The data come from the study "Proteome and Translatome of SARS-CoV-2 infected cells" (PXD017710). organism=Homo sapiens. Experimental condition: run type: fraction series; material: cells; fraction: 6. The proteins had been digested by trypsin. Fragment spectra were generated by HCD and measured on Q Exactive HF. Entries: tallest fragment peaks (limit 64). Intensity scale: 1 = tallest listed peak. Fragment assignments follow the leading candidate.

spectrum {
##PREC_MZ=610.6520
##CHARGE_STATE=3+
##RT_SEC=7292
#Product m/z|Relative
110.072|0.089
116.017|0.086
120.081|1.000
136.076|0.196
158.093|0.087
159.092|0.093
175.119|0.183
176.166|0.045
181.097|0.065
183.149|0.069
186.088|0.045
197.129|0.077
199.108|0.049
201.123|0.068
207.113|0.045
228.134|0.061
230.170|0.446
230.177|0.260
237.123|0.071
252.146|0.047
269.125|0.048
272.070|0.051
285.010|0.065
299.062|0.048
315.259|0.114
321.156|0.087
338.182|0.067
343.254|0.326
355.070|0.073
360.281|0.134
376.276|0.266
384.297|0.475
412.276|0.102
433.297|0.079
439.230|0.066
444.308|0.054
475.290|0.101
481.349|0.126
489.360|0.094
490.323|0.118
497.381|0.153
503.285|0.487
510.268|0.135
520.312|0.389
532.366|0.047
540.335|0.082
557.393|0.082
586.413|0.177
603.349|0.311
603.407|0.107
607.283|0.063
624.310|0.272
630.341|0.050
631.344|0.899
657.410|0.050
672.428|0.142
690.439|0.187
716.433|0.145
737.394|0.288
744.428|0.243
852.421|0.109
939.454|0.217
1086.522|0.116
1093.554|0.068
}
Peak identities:
y1 175.119
y2 338.182
y3 439.230
y4 510.268
y5 624.310
y6 737.394
y7 852.421
y8 939.454
y9 1086.522
b1 343.254
b2 503.285
b3 631.344
b4 744.428
b7 1093.554
y1-NH3 158.093
y2-NH3 321.156
y5-NH3 607.283
a1 315.259
a2 475.290
a3 603.349
a4 716.433
int NA 186.088
int LN 228.134
imm(F) 120.081
imm(Y) 136.076
whole tag 230.170
Rank 1: [TMT6plex]-LC[Carbamidomethyl]QIFSDLNATYR
How sure: almost certain, 99%
PTMs: a TMT 6/10/11-plex tag on the N-terminus and carbamidomethylation on C2
Chemical formula: C78[13C]4H129N20[15N]O24S
Error: -0.2 ppm
Explained intensity: 59%
Bonds covered: 12 of 12
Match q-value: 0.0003
Protein match: U2 snRNP-associated SURP motif-containing protein (U2SURP, O15042)
Residues: 623-635
Species: Homo sapiens
Precursor neutral mass: 1828.934 Da
Residues whose order the peaks leave open: none